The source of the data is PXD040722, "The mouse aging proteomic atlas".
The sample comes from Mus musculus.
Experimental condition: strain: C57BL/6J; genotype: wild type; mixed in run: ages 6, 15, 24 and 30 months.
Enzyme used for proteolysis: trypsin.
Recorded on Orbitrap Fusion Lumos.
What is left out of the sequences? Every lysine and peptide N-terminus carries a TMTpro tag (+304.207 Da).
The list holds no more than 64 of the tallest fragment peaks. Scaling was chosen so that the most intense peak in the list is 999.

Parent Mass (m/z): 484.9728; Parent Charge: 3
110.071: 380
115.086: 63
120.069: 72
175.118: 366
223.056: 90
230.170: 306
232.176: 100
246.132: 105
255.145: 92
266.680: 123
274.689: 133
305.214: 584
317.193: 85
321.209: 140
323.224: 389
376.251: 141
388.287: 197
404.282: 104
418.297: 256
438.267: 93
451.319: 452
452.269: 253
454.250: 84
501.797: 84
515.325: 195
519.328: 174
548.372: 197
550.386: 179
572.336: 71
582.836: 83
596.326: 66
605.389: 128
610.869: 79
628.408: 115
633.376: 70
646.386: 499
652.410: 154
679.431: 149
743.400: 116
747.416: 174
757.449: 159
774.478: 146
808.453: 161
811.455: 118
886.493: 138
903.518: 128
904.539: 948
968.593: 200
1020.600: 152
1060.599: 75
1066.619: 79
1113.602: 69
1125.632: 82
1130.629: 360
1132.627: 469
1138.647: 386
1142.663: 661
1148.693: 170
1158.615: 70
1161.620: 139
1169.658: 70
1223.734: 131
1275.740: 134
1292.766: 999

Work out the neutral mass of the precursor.
From (m/z − 1.00728) × 3 we get 1451.897 Da.

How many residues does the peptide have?
A total of 7 residues.

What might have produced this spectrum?
ARLEEVK
ID confidence: 0.99

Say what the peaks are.
266.680 b2 2+, 305.214 tag ion, 323.224 b3 2+, 376.251 b1, 451.319 y1, 452.269 b5 2+, 501.797 b6 2+, 515.325 b2-NH3, 550.386 y2, 628.408 b3-NH3, 679.431 y3, 757.449 b4-NH3, 774.478 b4, 886.493 b5-NH3, 903.518 b5, 904.539 y5-NH3

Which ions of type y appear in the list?
y1, y2 and y3.

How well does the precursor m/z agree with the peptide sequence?
The theoretical value, m/z 484.9725, yields a relative error of +0.6 ppm.

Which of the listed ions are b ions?
b1, b2, b3, b4, b5 and b6.